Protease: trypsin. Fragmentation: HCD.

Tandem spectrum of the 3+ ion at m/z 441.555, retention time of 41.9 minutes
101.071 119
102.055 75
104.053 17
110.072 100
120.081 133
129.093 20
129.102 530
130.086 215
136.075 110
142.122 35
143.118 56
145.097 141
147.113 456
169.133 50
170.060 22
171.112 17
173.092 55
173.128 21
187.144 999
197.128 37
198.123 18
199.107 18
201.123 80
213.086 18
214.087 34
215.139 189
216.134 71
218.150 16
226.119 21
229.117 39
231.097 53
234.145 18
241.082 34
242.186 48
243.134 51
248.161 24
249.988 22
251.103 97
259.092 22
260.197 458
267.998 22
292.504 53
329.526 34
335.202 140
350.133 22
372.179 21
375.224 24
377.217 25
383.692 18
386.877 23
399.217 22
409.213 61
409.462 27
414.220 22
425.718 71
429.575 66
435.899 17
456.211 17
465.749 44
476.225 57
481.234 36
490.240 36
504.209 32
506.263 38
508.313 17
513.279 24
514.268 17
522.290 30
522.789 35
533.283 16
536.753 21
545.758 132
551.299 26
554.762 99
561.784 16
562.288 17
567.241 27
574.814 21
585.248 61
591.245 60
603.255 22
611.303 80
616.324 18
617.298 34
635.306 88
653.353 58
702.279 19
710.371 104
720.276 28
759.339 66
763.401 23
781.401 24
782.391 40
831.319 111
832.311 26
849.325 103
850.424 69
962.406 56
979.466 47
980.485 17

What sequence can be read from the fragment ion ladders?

The precursor m/z of 441.555 at charge 3+ translates to a neutral mass of 1321.643 Da.

The y series is read from the C-terminus and starts from water plus a proton (19.018):
y1 147.113: +128.095 = K
y2 260.197: +113.084 = L/I
y3 375.224: +115.027 = D
y4 506.263: +131.039 = M
y5 635.306: +129.043 = E
y6 763.401: +128.095 = K
y7 850.424: +87.023 = S
y8 979.466: +129.042 = E
Gap from the last y ion to MH+: 343.18 = an unresolved gap

Result: [343.18]ESKEMDLK, incomplete where a mass is shown. Leu and Ile weigh the same, so both are written L.

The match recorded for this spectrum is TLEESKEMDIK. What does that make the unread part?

The gap of 343.18 is TLE, calculated 343.174.
Its calculated mass is 1321.644 Da, and the precursor gives 1321.643.

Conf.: firm
Peak identities:
y1 147.113
y2 260.197
y3 375.224
y4 506.263
y5 635.306
y6 763.401
y7 850.424
y7 2+ 425.718
y8 979.466
y8 2+ 490.240
y9 2+ 554.762
y10 2+ 611.303
b2 215.139
y1-H2O 129.102
y1-NH3 130.086
y2-H2O 242.186
y5-H2O 617.298
y8-H2O 2+ 481.234
y9-H2O 2+ 545.758
b2-H2O 197.128
a2 187.144
int(SK-H2O) 198.123
int(DI-CO) 201.123
int(SK) 216.134
int(DI) 229.117
int(EE-CO) 231.097
int(EE-H2O) 241.082
int(LE) 243.134
int(EE) 259.092
int(LEE) 372.179
int(KEMD) 504.209
E immonium 102.055
M immonium 104.053